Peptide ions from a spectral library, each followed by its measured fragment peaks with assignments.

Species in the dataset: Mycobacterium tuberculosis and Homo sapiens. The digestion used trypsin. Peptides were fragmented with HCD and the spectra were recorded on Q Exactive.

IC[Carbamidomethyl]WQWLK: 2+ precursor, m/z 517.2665
102.055 14
110.071 100
115.086 12
116.070 27
120.080 37
129.102 34 y1-H2O
130.065 15
130.086 28 y1-NH3
131.117 42
133.042 12 C(cam) immonium
136.075 15
143.081 25
143.117 70
147.112 50 y1
157.133 23
159.091 51 W immonium
161.091 44
166.060 16
171.112 24
173.092 12
173.128 60
175.118 37
183.112 18
183.148 28
185.128 12
185.164 17
189.086 20
201.122 34
211.143 22
220.107 12
223.154 22
237.133 33
246.126 11 a2
251.149 29
257.094 11
260.195 17 y2
272.175 11
274.121 21 b2
284.170 19
298.115 13
315.143 35
319.121 13
347.115 12
350.217 24
361.196 63
434.259 17
444.228 76
446.275 32 y3
462.309 11
475.174 23
490.238 16
493.761 20
501.221 12
574.333 12 y4
593.819 14
621.345 12
637.306 67
740.445 13
750.389 73
760.410 32 y5
887.448 39
920.440 27 y6
950.580 12
986.517 12
P(correct): 0.99

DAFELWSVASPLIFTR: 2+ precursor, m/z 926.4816
101.071 7
110.071 7
120.080 94 F immonium
129.102 20
130.086 7
136.075 21
147.101 7
147.112 15
159.091 18 W immonium
175.118 24 y1
187.071 16 b2
187.144 9
191.117 7 internal AF-CO
197.128 9
201.123 7
211.143 9 internal PL
215.138 13
219.113 13 internal AF
231.097 8
242.148 9
249.122 7 internal FT
249.159 10
261.157 6 internal IF
276.166 9 y2
277.117 49 internal FE
286.153 8
289.117 13
294.179 12
312.154 6
330.165 18
334.138 41 b3
348.154 12 internal AFE
355.158 8
390.201 19 internal FEL
391.199 7
415.254 7
423.233 26 y3
435.184 9 a4
441.249 17
443.248 15
463.180 49 b4
502.227 8
531.245 7
536.321 6 y4
548.271 10 a5
554.332 7
576.265 22 b5
606.308 9
631.268 13
696.341 6
746.454 42 y6
762.343 11 b6
806.477 7
831.451 9
833.486 57 y7
904.522 100 y8
930.511 13
1003.590 39 y9
1043.589 16
1090.622 96 y10
1142.664 7
1211.611 9
1276.701 67 y11
1389.787 12 y12
P(correct): 0.99